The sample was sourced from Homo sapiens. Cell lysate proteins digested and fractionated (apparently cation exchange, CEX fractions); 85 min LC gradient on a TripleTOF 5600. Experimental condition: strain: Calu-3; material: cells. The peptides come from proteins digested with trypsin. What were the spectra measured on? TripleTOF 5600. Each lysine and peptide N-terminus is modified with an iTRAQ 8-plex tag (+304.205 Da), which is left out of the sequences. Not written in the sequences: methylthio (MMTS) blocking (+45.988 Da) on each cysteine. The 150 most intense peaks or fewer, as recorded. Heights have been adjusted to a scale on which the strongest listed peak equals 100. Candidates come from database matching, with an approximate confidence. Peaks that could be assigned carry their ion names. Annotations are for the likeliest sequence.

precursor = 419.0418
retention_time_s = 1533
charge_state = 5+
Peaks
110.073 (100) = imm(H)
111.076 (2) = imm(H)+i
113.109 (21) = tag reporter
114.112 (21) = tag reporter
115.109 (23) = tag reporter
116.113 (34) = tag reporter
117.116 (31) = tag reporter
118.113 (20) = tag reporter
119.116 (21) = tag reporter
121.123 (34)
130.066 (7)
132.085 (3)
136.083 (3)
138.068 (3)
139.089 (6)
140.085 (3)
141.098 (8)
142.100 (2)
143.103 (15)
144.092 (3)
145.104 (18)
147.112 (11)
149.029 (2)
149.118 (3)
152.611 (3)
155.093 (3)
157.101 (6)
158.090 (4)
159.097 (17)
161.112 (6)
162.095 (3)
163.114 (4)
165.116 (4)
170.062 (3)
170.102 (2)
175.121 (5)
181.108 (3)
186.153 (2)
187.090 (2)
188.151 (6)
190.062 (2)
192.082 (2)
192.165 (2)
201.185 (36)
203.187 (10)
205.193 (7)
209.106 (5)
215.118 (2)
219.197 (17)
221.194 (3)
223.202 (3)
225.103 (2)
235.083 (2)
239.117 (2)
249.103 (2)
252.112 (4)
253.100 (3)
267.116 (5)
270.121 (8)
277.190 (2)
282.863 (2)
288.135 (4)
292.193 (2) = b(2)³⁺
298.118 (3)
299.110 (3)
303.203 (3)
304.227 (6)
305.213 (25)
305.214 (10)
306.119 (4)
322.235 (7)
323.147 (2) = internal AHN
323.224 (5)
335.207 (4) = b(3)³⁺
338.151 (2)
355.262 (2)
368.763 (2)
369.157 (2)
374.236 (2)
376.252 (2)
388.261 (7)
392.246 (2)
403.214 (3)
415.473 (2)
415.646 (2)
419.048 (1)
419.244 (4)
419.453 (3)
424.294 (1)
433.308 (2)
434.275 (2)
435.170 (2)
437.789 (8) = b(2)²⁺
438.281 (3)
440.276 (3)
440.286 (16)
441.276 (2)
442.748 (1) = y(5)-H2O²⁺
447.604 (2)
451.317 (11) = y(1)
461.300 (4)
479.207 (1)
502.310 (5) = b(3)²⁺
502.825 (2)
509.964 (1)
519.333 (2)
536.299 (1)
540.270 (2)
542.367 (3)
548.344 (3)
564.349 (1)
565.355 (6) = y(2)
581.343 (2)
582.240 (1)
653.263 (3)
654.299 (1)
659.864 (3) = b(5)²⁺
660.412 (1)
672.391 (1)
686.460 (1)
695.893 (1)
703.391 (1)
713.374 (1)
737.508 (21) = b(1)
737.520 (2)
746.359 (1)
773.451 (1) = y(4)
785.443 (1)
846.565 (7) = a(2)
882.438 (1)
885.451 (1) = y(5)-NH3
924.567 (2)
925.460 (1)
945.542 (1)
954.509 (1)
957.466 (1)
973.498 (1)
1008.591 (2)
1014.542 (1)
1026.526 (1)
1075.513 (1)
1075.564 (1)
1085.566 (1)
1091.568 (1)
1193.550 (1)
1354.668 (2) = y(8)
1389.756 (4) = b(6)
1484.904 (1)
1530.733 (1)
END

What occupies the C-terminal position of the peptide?
Lysine, written K.

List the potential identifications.
  KHEWEAHNK - confident

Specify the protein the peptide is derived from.
Spectrin beta chain, non-erythrocytic 1 (SPTBN1, Q01082), residues 2207 to 2215.

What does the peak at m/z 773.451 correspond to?
The peak at m/z 773.451 comes from y(4), that is, the last 4 residues (AHNK), charge 1+.

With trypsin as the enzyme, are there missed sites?
1 found, after K1.

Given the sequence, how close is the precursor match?
A theoretical m/z of 419.0431 puts the error at -3.0 ppm.